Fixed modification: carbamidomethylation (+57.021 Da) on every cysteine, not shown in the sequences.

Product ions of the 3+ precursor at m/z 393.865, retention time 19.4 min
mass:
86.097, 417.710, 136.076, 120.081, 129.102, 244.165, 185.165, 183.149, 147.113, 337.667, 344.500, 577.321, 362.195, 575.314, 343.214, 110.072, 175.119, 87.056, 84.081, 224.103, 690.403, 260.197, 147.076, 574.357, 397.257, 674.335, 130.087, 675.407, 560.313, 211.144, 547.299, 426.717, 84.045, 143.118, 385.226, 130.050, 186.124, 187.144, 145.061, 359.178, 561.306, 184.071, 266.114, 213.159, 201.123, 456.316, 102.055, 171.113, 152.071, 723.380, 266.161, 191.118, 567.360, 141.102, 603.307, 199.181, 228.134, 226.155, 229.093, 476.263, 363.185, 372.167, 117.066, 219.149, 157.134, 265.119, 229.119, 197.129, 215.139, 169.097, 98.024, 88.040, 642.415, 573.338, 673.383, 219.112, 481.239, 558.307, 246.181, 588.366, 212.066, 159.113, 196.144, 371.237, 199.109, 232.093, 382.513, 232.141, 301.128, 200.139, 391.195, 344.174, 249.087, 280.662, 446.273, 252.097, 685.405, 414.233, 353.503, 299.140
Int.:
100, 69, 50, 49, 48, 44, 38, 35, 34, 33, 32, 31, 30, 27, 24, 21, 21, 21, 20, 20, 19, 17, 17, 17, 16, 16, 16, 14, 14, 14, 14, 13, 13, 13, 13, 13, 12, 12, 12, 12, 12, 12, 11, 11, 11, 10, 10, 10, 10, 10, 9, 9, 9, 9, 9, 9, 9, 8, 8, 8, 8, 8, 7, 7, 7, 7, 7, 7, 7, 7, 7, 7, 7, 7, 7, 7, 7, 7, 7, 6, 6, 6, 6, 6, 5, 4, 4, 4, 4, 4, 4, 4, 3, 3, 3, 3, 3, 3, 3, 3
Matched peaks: immonium L/I 86.097, y6-H2O^2+ 417.710, immonium Y 136.076, y5^2+ 362.195, immonium H 110.072, a1 87.056, immonium K-NH3 84.081, y2 260.197, y3 397.257, y4 560.313, y6^2+ 426.717, immonium E-H2O 84.045, immonium E 102.055, y5 723.380, b2 229.093, b2-NH3 212.066, y4^2+ 280.662
First choice: NNVEYYHKL (high, 99%)
PTMs: none | Chemical formula: C54H78N14O16 | Theoretical neutral mass: 1178.5720 Da | Share of listed intensity explained: 29% | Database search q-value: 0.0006 | Neutral mass: 1178.573 Da

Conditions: Source organism: Psylliodes chrysocephalus. Experimental condition: material: whole body, adult females (pool of 4). Peptides were generated by digestion with trypsin. Fragmentation was carried out by HCD, with Q Exactive as the instrument.